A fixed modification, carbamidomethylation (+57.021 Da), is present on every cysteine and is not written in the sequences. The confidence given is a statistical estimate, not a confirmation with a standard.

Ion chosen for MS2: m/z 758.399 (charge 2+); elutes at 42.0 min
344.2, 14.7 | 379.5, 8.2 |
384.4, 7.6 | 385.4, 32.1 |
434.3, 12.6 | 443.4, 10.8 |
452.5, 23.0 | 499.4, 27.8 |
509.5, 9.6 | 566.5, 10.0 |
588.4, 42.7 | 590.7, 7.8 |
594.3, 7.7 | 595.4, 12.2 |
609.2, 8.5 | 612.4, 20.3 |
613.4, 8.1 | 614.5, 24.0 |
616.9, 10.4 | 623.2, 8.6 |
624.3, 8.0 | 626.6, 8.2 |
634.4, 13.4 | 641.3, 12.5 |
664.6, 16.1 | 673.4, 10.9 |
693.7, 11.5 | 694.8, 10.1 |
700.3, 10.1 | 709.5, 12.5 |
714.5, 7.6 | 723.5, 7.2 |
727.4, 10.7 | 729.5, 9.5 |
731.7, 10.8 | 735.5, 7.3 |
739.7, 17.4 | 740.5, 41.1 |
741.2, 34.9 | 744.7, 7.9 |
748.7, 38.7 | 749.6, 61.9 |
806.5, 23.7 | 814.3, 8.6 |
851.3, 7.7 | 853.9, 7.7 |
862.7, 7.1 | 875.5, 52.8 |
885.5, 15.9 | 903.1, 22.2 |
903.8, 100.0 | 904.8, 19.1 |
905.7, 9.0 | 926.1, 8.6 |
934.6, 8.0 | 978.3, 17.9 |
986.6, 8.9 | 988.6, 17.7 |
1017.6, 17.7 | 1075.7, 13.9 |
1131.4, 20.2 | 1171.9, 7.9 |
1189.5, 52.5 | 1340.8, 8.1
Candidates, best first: {"VAGVNSLNFDNPIR": "almost certain"}
Modified residues: none; Molecular formula: C66H106N20O21; Monoisotopic mass: 1514.7841 Da; Bond coverage: 8 of 13; Neutral mass: 1514.783 Da; Order not shown by the fragments: V1-A2, G3-V4, N8-F9, P12-R14
Ions assigned: 749.6 -> parent-H2O²⁺, 875.5 -> y7, 1189.5 -> y10, 385.4 -> y3, 499.4 -> y4, 614.5 -> y5, 1017.6 -> b10, 988.6 -> y8, 885.5 -> b9-NH3, 1075.7 -> y9, 641.3 -> b7, 595.4 -> y10²⁺, 673.4 -> y12²⁺

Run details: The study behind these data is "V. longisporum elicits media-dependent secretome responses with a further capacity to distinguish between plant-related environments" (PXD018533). This one is from Verticillium longisporum. Supernatant proteins precipitated with TCA/acetone, separated by 12% SDS-PAGE, lanes cut into ten slices, in-gel trypsin digestion; C18 PepMap nano-LC with LTQ Velos Pro MS/MS; Proteome Discoverer Sequest/Mascot search, spectral counting. Conditions of this sample: strain: Vl43; material: culture supernatant (exoproteome); medium: simulated xylem medium; time: 4 days in test medium after 4 days pre-culture. The protease used was trypsin. Acquired on LTQ Orbitrap Velos with CID. MS2 resolution: low (0.5 m/z tolerance).